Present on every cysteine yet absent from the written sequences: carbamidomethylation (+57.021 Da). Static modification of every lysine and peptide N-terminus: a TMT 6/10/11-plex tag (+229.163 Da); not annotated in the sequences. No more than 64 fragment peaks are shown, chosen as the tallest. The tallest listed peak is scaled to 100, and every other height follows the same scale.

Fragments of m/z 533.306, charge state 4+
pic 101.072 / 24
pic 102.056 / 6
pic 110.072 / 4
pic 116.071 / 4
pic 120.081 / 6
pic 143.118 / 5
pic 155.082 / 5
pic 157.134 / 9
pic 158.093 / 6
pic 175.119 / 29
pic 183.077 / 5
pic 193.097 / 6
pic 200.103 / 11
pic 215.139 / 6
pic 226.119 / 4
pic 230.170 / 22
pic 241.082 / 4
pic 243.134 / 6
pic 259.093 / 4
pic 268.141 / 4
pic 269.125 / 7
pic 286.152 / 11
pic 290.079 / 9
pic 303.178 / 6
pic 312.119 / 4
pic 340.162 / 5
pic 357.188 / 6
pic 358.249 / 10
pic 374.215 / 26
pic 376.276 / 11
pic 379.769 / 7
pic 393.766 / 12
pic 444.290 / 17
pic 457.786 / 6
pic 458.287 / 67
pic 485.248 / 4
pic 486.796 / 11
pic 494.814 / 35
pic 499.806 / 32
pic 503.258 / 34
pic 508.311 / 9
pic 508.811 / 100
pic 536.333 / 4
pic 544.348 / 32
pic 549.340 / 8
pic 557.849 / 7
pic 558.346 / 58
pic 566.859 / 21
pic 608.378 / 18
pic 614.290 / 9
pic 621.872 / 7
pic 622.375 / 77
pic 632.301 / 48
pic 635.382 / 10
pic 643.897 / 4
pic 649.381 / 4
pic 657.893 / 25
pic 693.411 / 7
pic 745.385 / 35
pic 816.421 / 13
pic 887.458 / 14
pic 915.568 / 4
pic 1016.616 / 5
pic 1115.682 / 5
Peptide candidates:
  QKAETVQAALEEAQR [99%]
Formula: C85[13C]8H158N24[15N]2O30
Theoretical neutral mass: 2129.1846 Da
Explained intensity: 73%
Bond coverage: 13 of 14
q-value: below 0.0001
Taxon: Mus musculus
Residues whose order the peaks leave open: Q1-K2
Assigned peaks: y1 (175.119); y2 (303.178); y3 (374.215); y4 (503.258); y5 (632.301); y6 (745.385); y7 (816.421); y8 (887.458); b2^2 (358.249); b3^2 (393.766); b4 (915.568); b4^2 (458.287); b5 (1016.616); b5^2 (508.811); b6 (1115.682); b6^2 (558.346); b7^2 (622.375); b8^2 (657.893); b9^2 (693.411); y1-17 (158.093); y2-17 (286.152); y3-17 (357.188); y4-18 (485.248); y5-18 (614.290); b5-18^2 (499.806); b6-18^2 (549.340); b8-17^2 (649.381); int QA (200.103); int LE-28 (215.139); int EE-18 (241.082); int LE (243.134); int EE (259.093); Imm-Q (101.072); Imm-E (102.056); intact tag (230.170)

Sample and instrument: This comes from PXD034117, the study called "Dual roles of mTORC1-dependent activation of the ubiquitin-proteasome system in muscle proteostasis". The sample was obtained from Mus musculus. Conditions of this sample: material: skeletal muscle. The peptides come from proteins digested with trypsin. The instrument in this experiment was Q Exactive HF.